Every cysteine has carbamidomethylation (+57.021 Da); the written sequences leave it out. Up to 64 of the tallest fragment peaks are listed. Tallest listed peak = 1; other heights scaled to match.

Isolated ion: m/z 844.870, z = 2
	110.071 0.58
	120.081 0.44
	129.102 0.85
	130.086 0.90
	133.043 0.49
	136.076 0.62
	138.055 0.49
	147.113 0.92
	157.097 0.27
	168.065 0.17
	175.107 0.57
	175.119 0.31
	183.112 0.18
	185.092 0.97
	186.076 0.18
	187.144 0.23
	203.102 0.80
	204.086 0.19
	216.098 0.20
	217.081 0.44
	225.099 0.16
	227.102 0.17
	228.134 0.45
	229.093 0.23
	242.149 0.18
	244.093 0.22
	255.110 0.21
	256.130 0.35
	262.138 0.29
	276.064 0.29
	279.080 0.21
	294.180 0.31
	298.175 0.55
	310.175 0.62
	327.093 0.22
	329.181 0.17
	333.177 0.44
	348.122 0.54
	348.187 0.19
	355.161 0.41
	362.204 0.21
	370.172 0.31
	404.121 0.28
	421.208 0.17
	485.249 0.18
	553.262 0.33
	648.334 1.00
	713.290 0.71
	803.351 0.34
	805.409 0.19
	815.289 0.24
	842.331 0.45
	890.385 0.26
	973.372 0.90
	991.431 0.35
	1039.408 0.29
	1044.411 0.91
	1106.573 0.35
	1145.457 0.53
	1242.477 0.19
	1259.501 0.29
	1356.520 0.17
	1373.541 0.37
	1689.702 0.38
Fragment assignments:
y1-H2O+	129.102
y1-NH3+	130.086
imm. C(cam)	133.043
imm. Y	136.076
y1+	147.113
a2+	175.107
b2-H2O+	185.092
b2+	203.102
int(NT)	216.098
int(LN)	228.134
int(NN)	229.093
int(NE)	244.093
b3-H2O+	298.175
y2+	310.175
int(TLN)	329.181
int(ECN)	404.121
y3-H2O+	421.208
y4+	553.262
y5+	713.290
y6+	842.331
y7+	973.372
y8+	1044.411
y9+	1145.457
y10-NH3+	1242.477
y10+	1259.501
y11-NH3+	1356.520
y11+	1373.541
Assignment: TTLNNTAMECNEYK - 0.99
Mods: only the fixed ones; Calculated mass: 1687.7182 Da; Explained intensity: 55%; Bond coverage: 11 of 13; Precursor neutral mass: 1687.725 Da

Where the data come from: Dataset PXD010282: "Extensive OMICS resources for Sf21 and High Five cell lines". The study's record names Spodoptera frugiperda and Trichoplusia ni. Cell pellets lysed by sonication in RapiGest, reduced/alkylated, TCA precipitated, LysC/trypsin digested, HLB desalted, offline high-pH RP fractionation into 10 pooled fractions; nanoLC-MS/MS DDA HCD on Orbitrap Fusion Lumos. Experimental condition: strain: Sf21; material: cells; extract: tryptic peptides, high pH reversed-phase prefractionated; method: MaxQuant Andromeda peak list, HCD FTMS. Proteins were proteolysed with trypsin. The peak lists were processed by MaxQuant, which moves fragments of known charge to their 1+ m/z.